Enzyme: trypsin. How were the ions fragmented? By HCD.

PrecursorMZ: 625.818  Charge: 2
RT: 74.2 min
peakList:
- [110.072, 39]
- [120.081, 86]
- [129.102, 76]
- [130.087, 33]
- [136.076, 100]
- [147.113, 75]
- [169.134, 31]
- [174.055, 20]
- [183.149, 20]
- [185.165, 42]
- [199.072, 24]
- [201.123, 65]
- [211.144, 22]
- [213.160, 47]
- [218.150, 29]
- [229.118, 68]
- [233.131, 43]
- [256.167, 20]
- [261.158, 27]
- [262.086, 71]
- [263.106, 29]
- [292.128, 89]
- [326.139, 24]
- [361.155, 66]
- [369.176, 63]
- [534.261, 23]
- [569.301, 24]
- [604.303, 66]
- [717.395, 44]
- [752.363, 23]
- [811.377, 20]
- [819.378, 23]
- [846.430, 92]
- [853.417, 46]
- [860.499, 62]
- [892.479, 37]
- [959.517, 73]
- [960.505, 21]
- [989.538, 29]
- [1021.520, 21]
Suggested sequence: TW[+3.9949]IEISGTSPR (prob. 40%)
Observed mass: 1249.621 Da
Ions assigned: 604.30 is y(6); 717.40 is y(7) +I; 846.43 is y(8) +E; 959.52 is y(9) +I; 292.13 is b(2) +TW[+3.9949]; 534.26 is b(4) +IE